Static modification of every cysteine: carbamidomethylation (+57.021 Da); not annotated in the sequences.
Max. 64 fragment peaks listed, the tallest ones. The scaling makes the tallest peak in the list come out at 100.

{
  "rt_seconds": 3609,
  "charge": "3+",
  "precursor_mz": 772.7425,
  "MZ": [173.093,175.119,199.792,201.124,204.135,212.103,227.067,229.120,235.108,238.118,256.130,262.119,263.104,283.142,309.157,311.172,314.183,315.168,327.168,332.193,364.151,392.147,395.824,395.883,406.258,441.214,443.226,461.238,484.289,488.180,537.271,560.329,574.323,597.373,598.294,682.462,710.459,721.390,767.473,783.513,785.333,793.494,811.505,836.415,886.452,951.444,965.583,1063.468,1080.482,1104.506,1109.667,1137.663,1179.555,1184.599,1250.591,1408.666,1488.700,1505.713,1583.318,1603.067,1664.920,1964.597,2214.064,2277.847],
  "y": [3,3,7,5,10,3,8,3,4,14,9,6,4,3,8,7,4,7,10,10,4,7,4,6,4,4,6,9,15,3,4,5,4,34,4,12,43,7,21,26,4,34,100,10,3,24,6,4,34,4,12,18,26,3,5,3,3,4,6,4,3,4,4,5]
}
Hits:
1) RVVEIITPGTAVEDDFLEQGK 99%
Modifications: none
Theoretical neutral mass: 2315.2009 Da
Mass error: +2.1 ppm
Share of listed intensity explained: 79%
Bond coverage: 16 of 20
Observed mass: 2315.206 Da
Identified fragments: 173.093 is internal-TA | 201.124 is internal-VE-CO | 204.135 is y2 | 229.120 is internal-VE | 235.108 is internal-DF-CO | 238.118 is internal-TPG-H2O | 256.130 is internal-TPG | 263.104 is internal-DF | 314.183 is y3-H2O | 315.168 is y3-NH3 | 327.168 is internal-PGTA | 332.193 is y3 | 406.258 is b7(2+) | 443.226 is y4-H2O | 461.238 is y4 | 484.289 is b4 | 560.329 is b11-H2O(2+) | 574.323 is y5 | 597.373 is b5 | 682.462 is a6 | 710.459 is b6 | 721.390 is y6 | 783.513 is a7 | 793.494 is b7-H2O | 811.505 is b7 | 836.415 is y7 | 951.444 is y8 | 965.583 is b9 | 1063.468 is y9-NH3 | 1080.482 is y9 | 1109.667 is a11 | 1137.663 is b11 | 1179.555 is y10 | 1250.591 is y11 | 1408.666 is y13 | 1488.700 is y14-NH3 | 1505.713 is y14

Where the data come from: Sample details: organism: Treponema phagedenis; material: cell pellet. The digest was prepared with trypsin. Instrument used: Q Exactive.